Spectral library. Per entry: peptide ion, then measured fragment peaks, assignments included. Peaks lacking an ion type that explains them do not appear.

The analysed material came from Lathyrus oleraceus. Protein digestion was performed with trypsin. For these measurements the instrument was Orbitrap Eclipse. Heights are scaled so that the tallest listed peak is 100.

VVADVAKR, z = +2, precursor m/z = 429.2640
84.081 : 4 [imm(K-NH3)]
143.118 : 2 [int. VA-CO]
171.113 : 2 [int. VA]
171.149 : 65 [a2]
175.119 : 13 [y1]
187.072 : 1 [int. AD]
199.144 : 18 [b2]
200.140 : 1 [int. AK]
237.163 : 3 [y4^2]
270.181 : 2 [b3]
286.140 : 3 [int. VAD]
286.188 : 2 [y2-NH3]
294.677 : 3 [y5^2]
303.215 : 2 [y2]
330.196 : 11 [y6^2]
357.222 : 2 [y3-NH3]
374.251 : 8 [y3]
379.730 : 12 [y7^2]
385.207 : 2 [b4]
456.292 : 2 [y4-NH3]
473.319 : 28 [y4]
571.318 : 1 [y5-NH3]
588.346 : 21 [y5]
641.371 : 2 [y6-H2O]
642.357 : 3 [y6-NH3]
659.383 : 100 [y6]
758.451 : 13 [y7]
Match confidence: 0.99